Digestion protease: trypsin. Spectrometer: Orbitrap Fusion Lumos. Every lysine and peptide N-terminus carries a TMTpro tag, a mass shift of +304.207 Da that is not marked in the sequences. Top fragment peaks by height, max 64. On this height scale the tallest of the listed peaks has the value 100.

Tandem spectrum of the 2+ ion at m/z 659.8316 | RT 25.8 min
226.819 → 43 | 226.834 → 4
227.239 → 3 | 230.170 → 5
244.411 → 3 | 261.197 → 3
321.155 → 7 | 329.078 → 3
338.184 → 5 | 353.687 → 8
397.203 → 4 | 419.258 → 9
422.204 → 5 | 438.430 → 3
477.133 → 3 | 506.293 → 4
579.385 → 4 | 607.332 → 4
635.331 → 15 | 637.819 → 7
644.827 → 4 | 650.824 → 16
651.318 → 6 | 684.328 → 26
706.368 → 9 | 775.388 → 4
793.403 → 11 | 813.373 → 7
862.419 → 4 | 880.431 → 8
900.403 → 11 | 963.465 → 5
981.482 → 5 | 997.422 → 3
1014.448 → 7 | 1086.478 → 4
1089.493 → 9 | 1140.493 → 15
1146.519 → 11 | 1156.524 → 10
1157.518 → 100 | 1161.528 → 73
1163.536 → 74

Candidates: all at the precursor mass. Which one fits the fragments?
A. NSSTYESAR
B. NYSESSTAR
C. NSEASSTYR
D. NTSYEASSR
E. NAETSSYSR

C

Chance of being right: 0.99
Peak identities: 321.16 -> y2-NH3, 338.18 -> y2, 419.26 -> b1, 422.20 -> y3-NH3, 506.29 -> b2, 607.33 -> a3, 635.33 -> b3, 650.82 -> precursor-H2O 2+, 651.32 -> precursor-NH3 2+, 684.33 -> y6, 706.37 -> b4, 775.39 -> b5-H2O, 793.40 -> b5, 813.37 -> y7, 862.42 -> b6-H2O, 880.43 -> b6, 900.40 -> y8, 963.47 -> b7-H2O, 981.48 -> b7